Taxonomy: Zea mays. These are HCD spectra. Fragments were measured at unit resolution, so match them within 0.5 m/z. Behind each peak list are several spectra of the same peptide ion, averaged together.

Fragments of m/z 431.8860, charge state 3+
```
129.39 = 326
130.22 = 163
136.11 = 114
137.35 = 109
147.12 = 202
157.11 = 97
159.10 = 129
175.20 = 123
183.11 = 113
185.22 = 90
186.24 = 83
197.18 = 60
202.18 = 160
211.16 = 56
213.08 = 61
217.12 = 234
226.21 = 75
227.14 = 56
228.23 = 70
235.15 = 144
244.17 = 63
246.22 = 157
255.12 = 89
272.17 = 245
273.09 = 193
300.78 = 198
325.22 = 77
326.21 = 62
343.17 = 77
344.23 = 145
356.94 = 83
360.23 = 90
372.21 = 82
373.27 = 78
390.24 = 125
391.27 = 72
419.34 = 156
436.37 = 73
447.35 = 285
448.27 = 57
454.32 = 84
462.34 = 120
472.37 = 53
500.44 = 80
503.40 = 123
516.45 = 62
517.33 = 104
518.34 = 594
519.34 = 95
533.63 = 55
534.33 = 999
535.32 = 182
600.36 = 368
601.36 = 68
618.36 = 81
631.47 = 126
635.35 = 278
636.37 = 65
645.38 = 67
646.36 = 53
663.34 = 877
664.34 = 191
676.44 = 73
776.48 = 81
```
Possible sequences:
1) RDFDELASNVK (99%)
Modifications: none
Molecular formula: C55H88N16O20
Calculated monoisotopic mass: 1292.6361 Da
Share of listed intensity explained: 47%
Fragment matches:
147.12,y1 +K
246.22,y2 +V
360.23,y3 +N
447.35,y4 +S
518.34,y5 +A
631.47,y6 +L
272.17,b2 +RD
419.34,b3 +F
534.33,b4 +D
663.34,b5 +E
776.48,b6 +L
228.23,y2-H2O
645.38,b5-H2O
244.17,a2
448.27,y4 isotope
519.34,y5 isotope
535.32,b4 isotope
664.34,b5 isotope